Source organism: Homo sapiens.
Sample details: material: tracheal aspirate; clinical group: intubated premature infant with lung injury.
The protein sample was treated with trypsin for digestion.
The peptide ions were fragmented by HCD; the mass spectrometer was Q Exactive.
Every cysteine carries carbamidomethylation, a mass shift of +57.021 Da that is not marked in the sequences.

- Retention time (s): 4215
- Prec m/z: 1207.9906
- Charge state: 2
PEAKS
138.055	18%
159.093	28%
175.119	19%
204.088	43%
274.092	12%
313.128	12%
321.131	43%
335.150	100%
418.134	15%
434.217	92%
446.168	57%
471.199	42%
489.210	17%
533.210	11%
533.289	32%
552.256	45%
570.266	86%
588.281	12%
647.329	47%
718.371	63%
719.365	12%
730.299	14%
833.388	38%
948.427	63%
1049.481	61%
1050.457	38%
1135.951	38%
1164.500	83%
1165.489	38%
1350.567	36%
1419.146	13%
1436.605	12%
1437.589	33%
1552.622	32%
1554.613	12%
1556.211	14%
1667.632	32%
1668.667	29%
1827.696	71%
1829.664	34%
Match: GSWGTVCDDSWDTN(deam)DANVVCR (prob. 0.99)
Modifications: deamidation on N14 | Elemental formula: C98H143N29O39S2 | Theoretical neutral mass: 2413.9539 Da | Mass error: +5.3 ppm | Bonds covered: 17 of 20 | Protein match: Scavenger receptor cysteine-rich domain-containing protein DMBT1 (DMBT1, Q9UGM3) | Organism: Homo sapiens
Annotated peaks: 175.119 y1; 335.150 y2; 434.217 y3; 533.289 y4; 647.329 y5; 718.371 y6; 833.388 y7; 948.427 y8; 1049.481 y9; 1164.500 y10; 1350.567 y11; 1437.589 y12; 1552.622 y13; 1667.632 y14; 1827.696 y15; 1135.951 y19++; 489.210 b5; 588.281 b6; 313.128 b3-H2O; 471.199 b5-H2O; 570.266 b6-H2O; 730.299 b7-H2O; 159.093 W immonium